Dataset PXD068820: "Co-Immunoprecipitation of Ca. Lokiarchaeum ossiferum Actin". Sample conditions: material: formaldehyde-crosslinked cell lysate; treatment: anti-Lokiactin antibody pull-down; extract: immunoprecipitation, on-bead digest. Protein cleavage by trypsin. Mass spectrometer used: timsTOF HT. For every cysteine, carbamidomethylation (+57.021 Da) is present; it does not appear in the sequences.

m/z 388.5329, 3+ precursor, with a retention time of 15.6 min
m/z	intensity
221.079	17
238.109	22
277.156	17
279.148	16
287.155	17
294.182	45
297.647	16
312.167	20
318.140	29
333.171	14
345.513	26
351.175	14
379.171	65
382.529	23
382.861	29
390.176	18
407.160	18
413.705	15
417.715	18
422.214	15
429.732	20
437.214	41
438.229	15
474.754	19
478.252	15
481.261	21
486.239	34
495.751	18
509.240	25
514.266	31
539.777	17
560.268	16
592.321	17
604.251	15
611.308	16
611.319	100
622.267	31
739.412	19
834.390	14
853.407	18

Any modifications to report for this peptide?
No, nothing to report.

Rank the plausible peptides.
ETGHKPGYFK, 99%

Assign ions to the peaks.
- y2, 294.182
- y4, 514.266
- y5, 611.319
- y6, 739.412
- b9^2, 509.240
- y2-NH3, 277.156
- y5-NH3^2, 297.647
- b4-H2O, 407.160
- precursor-H2O^3, 382.529
- precursor-NH3^3, 382.861

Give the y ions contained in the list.
y2, y4, y5 and y6.

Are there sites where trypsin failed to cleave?
Zero missed sites.